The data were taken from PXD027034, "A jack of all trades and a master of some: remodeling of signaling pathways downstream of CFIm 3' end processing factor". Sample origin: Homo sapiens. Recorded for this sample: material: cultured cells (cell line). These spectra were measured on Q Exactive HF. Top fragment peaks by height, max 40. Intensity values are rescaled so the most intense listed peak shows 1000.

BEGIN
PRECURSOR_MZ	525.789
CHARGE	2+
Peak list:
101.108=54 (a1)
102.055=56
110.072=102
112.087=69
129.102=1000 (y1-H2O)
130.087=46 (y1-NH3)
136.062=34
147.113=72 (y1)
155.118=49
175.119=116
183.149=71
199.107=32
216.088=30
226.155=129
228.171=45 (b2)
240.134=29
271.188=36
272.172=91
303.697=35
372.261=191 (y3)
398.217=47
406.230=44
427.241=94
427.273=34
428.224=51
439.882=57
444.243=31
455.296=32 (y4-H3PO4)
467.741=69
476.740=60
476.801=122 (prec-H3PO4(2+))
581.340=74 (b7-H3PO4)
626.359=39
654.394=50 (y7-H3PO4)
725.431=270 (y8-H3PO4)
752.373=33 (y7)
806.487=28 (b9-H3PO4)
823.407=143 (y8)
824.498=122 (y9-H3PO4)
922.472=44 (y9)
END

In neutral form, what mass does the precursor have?
It is 1049.563 Da, since (m/z − 1.00728) × 2 gives that value.

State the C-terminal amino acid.
Lysine (K).

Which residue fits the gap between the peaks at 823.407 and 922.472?
The peaks are 99.065 apart, matching valine (V) with residue mass 99.068.

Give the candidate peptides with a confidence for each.
KVAGAAT[Phospho]PKK 99%

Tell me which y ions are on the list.
y1, y3, y7, y8 and y9.

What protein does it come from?
Histone H1.3 (H1-3, P16402), residues 141 to 150.